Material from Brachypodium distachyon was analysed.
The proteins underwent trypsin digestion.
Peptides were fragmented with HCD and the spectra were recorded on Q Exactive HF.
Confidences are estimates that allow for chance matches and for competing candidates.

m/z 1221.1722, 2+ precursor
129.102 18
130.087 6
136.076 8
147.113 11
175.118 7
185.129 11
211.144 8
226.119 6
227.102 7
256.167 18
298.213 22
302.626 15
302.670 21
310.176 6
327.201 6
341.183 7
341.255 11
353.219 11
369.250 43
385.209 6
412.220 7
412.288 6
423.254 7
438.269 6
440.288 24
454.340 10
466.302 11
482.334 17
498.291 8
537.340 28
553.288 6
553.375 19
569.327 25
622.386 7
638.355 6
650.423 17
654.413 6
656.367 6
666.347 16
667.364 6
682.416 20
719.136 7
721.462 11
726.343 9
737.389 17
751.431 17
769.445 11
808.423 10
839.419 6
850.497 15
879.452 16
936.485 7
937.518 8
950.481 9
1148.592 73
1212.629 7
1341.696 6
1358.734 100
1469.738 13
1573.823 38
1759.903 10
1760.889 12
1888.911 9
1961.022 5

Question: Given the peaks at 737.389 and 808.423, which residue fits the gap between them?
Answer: gap=71.034; residue=alanine (A); residue mass=71.037

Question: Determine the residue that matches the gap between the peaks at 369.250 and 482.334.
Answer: Spacing 113.084 -> leucine or isoleucine (L/I), residue mass 113.084.

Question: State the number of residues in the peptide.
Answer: It has 24 residues.

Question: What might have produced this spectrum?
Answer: LALALAESVSQPIPTAAAANELYK (almost certain)

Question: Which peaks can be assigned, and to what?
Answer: 129.102 [y1-H2O], 130.087 [y1-NH3], 136.076 [immonium Y], 147.113 [y1], 185.129 [b2], 211.144 [internal-PI], 226.119 [internal-QP], 256.167 [internal-ALA], 298.213 [b3], 310.176 [y2], 341.183 [internal-PTAA], 341.255 [a4], 369.250 [b4], 385.209 [internal-ALAE], 412.220 [internal-VSQP], 423.254 [y3], 454.340 [a5], 482.334 [b5], 553.375 [b6], 666.347 [y5], 682.416 [b7], 737.389 [y6], 751.431 [b8-H2O], 769.445 [b8], 808.423 [y7], 850.497 [b9-H2O], 879.452 [y8], 936.485 [y18-NH3^2+], 950.481 [y9], 1148.592 [y11], 1341.696 [y13-NH3], 1358.734 [y13], 1573.823 [y15], 1759.903 [y17]

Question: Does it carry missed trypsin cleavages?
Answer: Missed sites: 0.